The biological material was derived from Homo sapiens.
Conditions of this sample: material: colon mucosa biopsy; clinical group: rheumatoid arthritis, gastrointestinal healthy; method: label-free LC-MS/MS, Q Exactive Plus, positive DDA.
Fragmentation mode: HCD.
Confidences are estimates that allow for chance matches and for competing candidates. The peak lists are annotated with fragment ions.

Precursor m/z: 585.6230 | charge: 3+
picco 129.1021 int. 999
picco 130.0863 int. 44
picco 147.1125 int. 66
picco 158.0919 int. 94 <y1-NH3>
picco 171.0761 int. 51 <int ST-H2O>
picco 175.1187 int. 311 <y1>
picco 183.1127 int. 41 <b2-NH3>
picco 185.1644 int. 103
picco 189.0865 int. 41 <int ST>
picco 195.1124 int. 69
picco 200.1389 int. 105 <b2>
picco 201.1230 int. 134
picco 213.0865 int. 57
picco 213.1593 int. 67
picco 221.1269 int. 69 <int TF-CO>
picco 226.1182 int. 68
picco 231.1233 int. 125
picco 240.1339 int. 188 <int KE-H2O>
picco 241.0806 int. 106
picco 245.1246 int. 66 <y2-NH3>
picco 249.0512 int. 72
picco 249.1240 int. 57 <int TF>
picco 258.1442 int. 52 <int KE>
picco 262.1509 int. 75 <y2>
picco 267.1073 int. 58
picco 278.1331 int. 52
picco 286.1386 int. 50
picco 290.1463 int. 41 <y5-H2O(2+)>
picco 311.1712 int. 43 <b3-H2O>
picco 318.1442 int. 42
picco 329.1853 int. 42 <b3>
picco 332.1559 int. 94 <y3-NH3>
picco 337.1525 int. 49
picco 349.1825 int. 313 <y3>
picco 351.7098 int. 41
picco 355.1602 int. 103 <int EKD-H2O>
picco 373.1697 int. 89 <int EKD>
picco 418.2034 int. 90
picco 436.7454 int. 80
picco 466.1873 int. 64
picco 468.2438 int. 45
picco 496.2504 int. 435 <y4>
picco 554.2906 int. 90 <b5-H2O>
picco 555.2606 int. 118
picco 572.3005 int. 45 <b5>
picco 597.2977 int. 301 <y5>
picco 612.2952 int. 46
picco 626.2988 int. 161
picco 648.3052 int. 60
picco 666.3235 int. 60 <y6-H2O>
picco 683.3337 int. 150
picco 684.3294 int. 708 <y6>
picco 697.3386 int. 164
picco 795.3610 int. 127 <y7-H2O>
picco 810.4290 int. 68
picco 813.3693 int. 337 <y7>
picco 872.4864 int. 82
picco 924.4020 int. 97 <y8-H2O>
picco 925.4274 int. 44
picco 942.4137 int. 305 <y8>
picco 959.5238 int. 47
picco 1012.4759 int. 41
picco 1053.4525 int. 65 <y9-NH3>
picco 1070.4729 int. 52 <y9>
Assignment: AKEKDIQEESTFSSR
How sure: 0.98
Theoretical neutral mass: 1753.8483 Da; Precursor error: -0.6 ppm; From protein: Leucine-rich PPR motif-containing protein, mitochondrial (LRPPRC, P42704); Position in protein: 63-77; Observed mass: 1753.847 Da